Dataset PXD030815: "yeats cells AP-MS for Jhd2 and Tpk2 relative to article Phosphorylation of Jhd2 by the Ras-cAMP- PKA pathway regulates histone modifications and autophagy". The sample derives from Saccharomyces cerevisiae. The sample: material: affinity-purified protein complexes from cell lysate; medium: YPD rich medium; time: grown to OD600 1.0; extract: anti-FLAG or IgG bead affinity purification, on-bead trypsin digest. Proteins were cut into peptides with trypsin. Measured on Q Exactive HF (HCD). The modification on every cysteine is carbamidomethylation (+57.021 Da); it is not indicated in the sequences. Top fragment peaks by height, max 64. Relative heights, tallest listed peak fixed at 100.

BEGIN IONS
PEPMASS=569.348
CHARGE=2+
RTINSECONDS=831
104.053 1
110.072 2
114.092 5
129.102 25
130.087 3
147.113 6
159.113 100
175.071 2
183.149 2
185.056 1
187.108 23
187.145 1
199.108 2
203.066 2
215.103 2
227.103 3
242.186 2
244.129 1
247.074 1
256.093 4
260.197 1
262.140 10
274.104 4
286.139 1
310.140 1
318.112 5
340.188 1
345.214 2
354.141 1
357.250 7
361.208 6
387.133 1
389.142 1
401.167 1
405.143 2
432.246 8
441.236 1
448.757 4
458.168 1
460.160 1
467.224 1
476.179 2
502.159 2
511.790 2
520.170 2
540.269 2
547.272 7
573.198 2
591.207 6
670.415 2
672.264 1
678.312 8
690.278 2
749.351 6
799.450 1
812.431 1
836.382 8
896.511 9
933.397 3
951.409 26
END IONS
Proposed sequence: LKPELAEPLK
Reliability: very likely
Competing matches: none
PTMs: none
Theoretical neutral mass: 1136.6805 Da
Share of listed intensity explained: 17%
Bonds covered: 6 of 9
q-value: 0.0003
Ion assignments:
* 129.102 = y_1-H2O
* 130.087 = y_1-NH3
* 147.113 = y_1
* 242.186 = b_2
* 260.197 = y_2
* 357.250 = y_3
* 448.757 = y_8++
* 670.415 = y_6
* 799.450 = y_7
* 896.511 = y_8